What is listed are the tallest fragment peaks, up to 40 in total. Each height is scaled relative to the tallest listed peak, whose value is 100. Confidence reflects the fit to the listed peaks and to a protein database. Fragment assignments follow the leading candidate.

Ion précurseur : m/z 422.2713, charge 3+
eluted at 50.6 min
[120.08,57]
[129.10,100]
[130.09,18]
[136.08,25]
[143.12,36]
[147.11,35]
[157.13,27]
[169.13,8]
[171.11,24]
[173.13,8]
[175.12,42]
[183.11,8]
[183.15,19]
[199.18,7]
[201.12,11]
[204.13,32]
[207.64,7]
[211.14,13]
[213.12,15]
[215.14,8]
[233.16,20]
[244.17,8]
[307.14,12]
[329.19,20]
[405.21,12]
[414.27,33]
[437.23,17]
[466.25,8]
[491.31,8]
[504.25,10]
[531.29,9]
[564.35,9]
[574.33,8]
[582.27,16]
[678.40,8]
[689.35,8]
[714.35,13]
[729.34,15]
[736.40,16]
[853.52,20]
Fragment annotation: y1 +K = 147.11; y2 +G = 204.13; y4 +PI = 414.27; y4++ = 207.64; y9 = 853.52; y10++ +K = 491.31; b2 +VA = 171.11; y1-H2O = 129.10; y1-NH3 = 130.09; a2 = 143.12
Assignment: VALKGPLATPIGK
Confidence: confident
Elemental formula: C59H105N15O15
Calculated monoisotopic mass: 1263.7915 Da
Mass error: +0.5 ppm
Observed mass: 1263.792 Da

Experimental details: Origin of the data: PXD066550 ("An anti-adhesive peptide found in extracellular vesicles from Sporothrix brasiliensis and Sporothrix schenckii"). The sample derives from Sporothrix sp. Extracellular vesicles were isolated from two sporotrichosis agents, Sporothrix brasiliensis and Sporothrix schenckii, grown on solid medium, and their protein cargo was characterised by label-free proteomics to find shared and species-specific components. Three biological replicates per species were run, mostly in technical duplicate. EVs lyophilized, bead-lysed in 8 M urea, reduced (DTT), alkylated (iodoacetamide), trypsin-digested, stage-tip desalted; nanoLC C18 90-min gradient on Orbitrap Exploris 480, DDA with HCD. The digest was prepared with trypsin. Note that the data were acquired on Orbitrap Exploris 480 with HCD fragmentation.